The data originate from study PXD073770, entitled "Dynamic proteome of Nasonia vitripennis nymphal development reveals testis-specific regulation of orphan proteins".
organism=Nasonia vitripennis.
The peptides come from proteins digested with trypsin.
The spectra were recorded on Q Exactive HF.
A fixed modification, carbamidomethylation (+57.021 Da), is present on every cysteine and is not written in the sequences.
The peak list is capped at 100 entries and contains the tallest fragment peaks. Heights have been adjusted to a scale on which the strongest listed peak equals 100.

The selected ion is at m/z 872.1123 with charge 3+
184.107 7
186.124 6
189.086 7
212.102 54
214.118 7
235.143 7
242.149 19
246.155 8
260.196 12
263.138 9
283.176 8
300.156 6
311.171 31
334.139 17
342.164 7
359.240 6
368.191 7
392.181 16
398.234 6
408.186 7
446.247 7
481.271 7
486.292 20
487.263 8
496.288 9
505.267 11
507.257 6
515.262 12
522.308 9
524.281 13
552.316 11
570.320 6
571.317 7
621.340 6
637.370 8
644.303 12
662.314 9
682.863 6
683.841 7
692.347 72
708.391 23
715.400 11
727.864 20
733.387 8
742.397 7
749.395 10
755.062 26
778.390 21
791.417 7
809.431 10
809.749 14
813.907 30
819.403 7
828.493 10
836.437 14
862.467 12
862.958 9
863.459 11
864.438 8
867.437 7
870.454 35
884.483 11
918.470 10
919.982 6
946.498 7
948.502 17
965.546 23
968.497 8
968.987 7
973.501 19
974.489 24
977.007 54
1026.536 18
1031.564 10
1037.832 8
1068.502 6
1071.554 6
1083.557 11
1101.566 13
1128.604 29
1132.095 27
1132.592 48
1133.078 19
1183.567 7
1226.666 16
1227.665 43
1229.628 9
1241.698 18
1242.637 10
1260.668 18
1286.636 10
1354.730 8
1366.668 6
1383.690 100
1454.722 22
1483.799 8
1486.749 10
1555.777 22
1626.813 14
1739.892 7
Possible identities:
#1 TSYPNVGGVLATAPGQQHQWYLAR | 99%
Modifications: none
Chemical formula: C118H176N34O34
Calculated monoisotopic mass: 2613.3088 Da
Precursor error: +2.4 ppm
Intensity explained: 58%
Organism: Nasonia vitripennis
Order not shown by the fragments: T1-S2, A23-R24
Peak identities: 184.107 [int. PN-CO] | 186.124 [int. NV-CO] | 189.086 [b2] | 212.102 [int. PN] | 214.118 [int. NV] | 246.155 [y2] | 311.171 [int. PNV] | 334.139 [b3-H2O] | 359.240 [y3] | 368.191 [int. PNVG] | 487.263 [y7++] | 522.308 [y4] | 524.281 [int. PNVGGV] | 644.303 [b6-H2O] | 662.314 [b6] | 683.841 [y11-NH3++] | 692.347 [y11++] | 708.391 [y5] | 727.864 [y12++] | 755.062 [y21+++] | 778.390 [y13++] | 813.907 [y14++] | 819.403 [y6-NH3] | 836.437 [y6] | 870.454 [y15++] | 919.982 [y16++] | 948.502 [y17++] | 968.497 [y18-NH3++] | 973.501 [y7] | 977.007 [y18++] | 1026.536 [y19++] | 1083.557 [y20++] | 1101.566 [y8] | 1132.095 [y21++] | 1132.592 [y21++ isotope] | 1229.628 [y9] | 1286.636 [y10] | 1366.668 [y11-NH3] | 1383.690 [y11] | 1454.722 [y12] | 1555.777 [y13] | 1626.813 [y14] | 1739.892 [y15]